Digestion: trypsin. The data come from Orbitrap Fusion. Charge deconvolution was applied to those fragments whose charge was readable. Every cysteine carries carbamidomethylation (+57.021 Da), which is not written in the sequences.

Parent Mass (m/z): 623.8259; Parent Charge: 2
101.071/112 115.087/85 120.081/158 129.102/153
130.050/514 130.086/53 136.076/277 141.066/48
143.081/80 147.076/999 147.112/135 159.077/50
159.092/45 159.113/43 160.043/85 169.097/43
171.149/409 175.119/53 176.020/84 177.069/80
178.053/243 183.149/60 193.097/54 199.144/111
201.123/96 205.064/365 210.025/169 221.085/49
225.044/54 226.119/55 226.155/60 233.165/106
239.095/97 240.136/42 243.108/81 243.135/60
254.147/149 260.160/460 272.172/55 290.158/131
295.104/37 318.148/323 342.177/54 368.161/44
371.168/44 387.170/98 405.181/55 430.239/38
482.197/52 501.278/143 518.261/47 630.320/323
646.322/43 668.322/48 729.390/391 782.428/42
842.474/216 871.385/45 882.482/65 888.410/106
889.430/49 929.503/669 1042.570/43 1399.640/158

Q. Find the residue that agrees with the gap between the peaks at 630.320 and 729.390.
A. Difference 99.070, in line with valine (V) (residue mass 99.068).

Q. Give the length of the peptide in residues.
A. 12 residues in total.

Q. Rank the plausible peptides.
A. M(ox)GLSLVEASAPR, firm

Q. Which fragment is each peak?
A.
  175.119 y1
  272.172 y2
  430.239 y4
  501.278 y5
  630.320 y6
  729.390 y7
  842.474 y8
  929.503 y9
  205.064 b2
  318.148 b3
  405.181 b4
  518.261 b5
  141.066 b2-CH4SO
  387.170 b4-H2O
  177.069 a2

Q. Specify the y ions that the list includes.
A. y1, y2, y4, y5, y6, y7, y8 and y9.